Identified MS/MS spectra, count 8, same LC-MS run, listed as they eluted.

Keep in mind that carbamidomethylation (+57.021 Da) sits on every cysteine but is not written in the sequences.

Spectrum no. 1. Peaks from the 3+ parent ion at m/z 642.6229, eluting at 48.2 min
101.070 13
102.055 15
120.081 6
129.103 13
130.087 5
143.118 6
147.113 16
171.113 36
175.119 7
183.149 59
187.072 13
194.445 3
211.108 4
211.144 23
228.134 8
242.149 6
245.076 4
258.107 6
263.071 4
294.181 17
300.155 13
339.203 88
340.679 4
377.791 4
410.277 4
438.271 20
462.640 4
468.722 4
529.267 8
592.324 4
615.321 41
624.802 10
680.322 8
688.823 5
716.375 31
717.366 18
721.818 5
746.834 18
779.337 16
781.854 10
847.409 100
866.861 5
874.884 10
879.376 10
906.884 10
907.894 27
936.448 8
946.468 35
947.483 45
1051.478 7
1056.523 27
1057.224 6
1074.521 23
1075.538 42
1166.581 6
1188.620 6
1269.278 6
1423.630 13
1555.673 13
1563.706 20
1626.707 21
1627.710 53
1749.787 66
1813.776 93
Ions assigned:
171.113  b2+
1626.707  y13+
294.181  y2+
147.113  y1+
102.055  imm E
300.155  b3+
1423.630  y11-NH3+
129.103  y1-H2O+
1555.673  y12+
874.884  y15-CH4SO++
906.884  y15++
936.448  y7+
1051.478  y8+
143.118  a2+
120.081  imm F
130.087  y1-NH3+
Candidate: LGEADEM[+15.9949]LDNNREEFK, high
Modified residues: oxidation on M7
Theoretical neutral mass: 1924.8473 Da
Residues whose order the peaks leave open: D5-L8, N10-E14

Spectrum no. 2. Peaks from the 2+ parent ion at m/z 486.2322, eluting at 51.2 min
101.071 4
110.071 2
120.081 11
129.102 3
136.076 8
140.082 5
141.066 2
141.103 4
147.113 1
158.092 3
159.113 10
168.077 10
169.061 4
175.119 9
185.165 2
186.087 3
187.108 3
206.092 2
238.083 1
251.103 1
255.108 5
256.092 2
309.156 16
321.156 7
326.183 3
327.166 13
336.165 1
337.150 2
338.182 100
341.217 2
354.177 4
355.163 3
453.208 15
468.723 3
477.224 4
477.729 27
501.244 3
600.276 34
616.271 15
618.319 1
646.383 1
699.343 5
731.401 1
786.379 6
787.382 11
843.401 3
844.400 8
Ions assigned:
338.182  y2+
600.276  y4+
453.208  y3+
616.271  b6-H2O+
120.081  imm F
159.113  SV-CO internal
168.077  b2-H2O+
175.119  y1+
136.076  imm Y
321.156  y2-NH3+
786.379  y6+
699.343  y5+
255.108  b3-H2O+
477.224  prec-H2O++
169.061  b2-NH3+
354.177  b4-H2O+
101.071  a1+
501.244  b5-H2O+
158.092  a2+
355.163  b4-NH3+
843.401  y7+
187.108  SV internal
186.087  b2+
256.092  b3-NH3+
Candidate: QGSVFDYR, very high
Modified residues: none
Theoretical neutral mass: 970.4508 Da
Protein: Dynein axonemal heavy chain 7 (Dhc36C, A0A6H2EJG3)
Protein's organism: Drosophila melanogaster
Residues whose order the peaks leave open: none

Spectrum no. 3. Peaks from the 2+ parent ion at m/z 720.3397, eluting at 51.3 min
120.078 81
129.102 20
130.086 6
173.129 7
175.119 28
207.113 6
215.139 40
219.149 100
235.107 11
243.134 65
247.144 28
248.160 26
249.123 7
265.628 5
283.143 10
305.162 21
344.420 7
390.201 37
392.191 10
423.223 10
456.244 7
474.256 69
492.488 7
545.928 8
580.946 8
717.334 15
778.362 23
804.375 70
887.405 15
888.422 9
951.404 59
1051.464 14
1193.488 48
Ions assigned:
219.149  FV-CO internal
804.375  y8+
474.256  y4+
243.134  b2+
951.404  y9+
215.139  a2+
390.201  b3+
247.144  FV internal
248.160  y2+
129.102  y1-H2O+
717.334  y7+
887.405  y9-CH4SO+
456.244  y4-H2O+
130.086  y1-NH3+
Candidate: LEFVM[+15.9949]SGGEPETK, very high
Modified residues: oxidation on M5
Theoretical neutral mass: 1438.6650 Da
Protein: Dynein, axonemal, heavy chain 3, isoform D (Dnah3, Q9VZ77)
Protein's organism: Drosophila melanogaster
Residues whose order the peaks leave open: L1-E2, G7-E9, P10-E11, T12-K13

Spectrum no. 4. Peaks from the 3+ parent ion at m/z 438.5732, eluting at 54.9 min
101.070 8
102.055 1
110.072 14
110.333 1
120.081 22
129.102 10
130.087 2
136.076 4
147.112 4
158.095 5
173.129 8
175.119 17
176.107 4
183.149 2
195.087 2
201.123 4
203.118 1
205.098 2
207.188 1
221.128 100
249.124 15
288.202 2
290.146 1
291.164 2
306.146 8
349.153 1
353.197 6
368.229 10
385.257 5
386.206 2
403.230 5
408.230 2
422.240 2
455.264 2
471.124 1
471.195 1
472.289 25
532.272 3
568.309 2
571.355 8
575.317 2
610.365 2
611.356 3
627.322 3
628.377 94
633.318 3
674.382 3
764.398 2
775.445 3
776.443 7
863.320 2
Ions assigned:
175.119  y1+
101.070  imm Q
403.230  y3+
532.272  y4+
633.318  y5+
568.309  b5+
386.206  y3-NH3+
102.055  imm E
290.146  y2+
Candidate: KPVQDLTELDR, high
Modified residues: none
Theoretical neutral mass: 1312.6987 Da
Protein: Sodium/calcium exchanger Calx (Calx, Q9VDG5)
Protein's organism: Drosophila melanogaster
Residues whose order the peaks leave open: K1-D5

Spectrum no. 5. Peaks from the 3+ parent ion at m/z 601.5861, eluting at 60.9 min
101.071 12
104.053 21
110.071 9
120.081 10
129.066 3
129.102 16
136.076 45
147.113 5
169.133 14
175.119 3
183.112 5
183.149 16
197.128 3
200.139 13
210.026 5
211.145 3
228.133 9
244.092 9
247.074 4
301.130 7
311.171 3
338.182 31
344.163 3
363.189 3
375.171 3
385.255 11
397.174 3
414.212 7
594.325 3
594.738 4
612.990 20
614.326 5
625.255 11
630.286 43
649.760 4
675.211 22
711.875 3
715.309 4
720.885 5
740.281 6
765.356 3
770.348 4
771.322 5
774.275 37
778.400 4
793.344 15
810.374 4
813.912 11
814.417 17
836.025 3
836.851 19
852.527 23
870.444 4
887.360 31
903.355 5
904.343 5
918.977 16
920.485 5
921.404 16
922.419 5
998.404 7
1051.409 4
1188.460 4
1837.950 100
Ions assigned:
136.076  imm Y
338.182  y2+
104.053  imm M
101.071  imm Q
625.255  y5+
120.081  imm F
110.071  imm H
740.281  y6+
903.355  y7+
247.074  b2+
649.760  y10-NH3++
175.119  y1+
Candidate: MDQLQHFYDGDDYR, high
Modified residues: none
Theoretical neutral mass: 1801.7366 Da
Protein: AT05261p (CG31652, Q58CJ1)
Protein's organism: Drosophila melanogaster
Residues whose order the peaks leave open: M1-D2, Q3-F7, G10-D12

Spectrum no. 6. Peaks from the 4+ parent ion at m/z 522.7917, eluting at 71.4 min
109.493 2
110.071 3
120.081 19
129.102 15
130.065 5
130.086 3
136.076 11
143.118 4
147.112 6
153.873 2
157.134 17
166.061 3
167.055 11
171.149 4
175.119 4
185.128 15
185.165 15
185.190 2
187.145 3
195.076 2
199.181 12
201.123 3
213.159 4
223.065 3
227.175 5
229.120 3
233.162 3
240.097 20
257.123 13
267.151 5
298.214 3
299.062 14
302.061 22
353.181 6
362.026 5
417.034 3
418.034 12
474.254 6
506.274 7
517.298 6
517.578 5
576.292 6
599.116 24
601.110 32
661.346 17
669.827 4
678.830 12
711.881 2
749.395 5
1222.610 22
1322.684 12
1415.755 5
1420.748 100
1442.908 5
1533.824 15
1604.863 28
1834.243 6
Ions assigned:
1420.748  y12+
1604.863  y14+
1222.610  y10+
240.097  b2-H2O+
661.346  y11++
129.102  y1-H2O+
1533.824  y13+
517.298  y4+
147.112  y1+
474.254  y12+++
576.292  y9++
353.181  b3-H2O+
298.214  LLA internal
110.071  imm H
130.086  y1-NH3+
Candidate: EQLLAIVVAHERPDLQEK, high
Modified residues: none
Theoretical neutral mass: 2087.1375 Da
Protein: Dynein, axonemal, heavy chain 3, isoform D (Dnah3, Q9VZ77)
Protein's organism: Drosophila melanogaster
Residues whose order the peaks leave open: E1-L4, H10-D14, L15-E17

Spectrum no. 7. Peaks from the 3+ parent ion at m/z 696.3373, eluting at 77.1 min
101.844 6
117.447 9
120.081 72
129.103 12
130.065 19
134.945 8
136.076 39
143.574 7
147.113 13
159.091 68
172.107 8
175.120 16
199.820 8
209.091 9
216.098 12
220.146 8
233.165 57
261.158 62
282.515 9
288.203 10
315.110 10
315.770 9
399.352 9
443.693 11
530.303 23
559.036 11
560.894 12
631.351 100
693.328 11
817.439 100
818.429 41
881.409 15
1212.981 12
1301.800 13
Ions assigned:
631.351  y5+
817.439  y6+
120.081  imm F
159.091  imm W
261.158  b2+
233.165  a2+
136.076  imm Y
530.303  y4+
175.120  y1+
216.098  TN internal
315.110  PGC internal
288.203  y2+
Candidate: IFYPGCGTSSSLWTNQLR, high
Modified residues: only the fixed ones
Theoretical neutral mass: 2085.9942 Da
Protein: Dynein, axonemal, heavy chain 3, isoform D (Dnah3, Q9VZ77)
Protein's organism: Drosophila melanogaster
Residues whose order the peaks leave open: I1-F2, Y3-L12, N15-Q16

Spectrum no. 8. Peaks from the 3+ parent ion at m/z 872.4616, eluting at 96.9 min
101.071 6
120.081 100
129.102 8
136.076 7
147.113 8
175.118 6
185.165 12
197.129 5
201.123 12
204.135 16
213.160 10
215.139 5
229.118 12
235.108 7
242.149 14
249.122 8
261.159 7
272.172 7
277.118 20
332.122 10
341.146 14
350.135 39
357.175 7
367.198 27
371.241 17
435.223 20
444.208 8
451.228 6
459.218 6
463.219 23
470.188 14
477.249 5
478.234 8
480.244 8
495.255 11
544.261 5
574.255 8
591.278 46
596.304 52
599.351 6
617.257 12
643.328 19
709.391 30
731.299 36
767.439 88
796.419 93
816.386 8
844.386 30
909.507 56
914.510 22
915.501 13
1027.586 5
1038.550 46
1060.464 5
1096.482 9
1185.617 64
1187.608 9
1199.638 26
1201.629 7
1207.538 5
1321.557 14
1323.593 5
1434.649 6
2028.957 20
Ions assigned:
120.081  imm F
767.439  y7+
1199.638  y11+
914.510  y8+
643.328  b6+
371.241  y3+
185.165  a2+
213.160  b2+
272.172  y2+
599.351  y5+
175.118  y1+
1027.586  y9+
544.261  b5+
Candidate: IVTDDVPVFM[+15.9949]GLIGDLFPALDVPR, high
Modified residues: oxidation on M10
Theoretical neutral mass: 2614.3717 Da
Protein: Male fertility factor kl5 (kl-5, Q5LJN5)
Protein's organism: Drosophila melanogaster
Residues whose order the peaks leave open: I1-V2, T3-D5, P7-I13, G14-D15, P18-A19, L20-D21

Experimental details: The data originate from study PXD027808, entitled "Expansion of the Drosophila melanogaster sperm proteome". The biological material was derived from Drosophila melanogaster. Enzyme: trypsin. The peptides were measured on Q Exactive.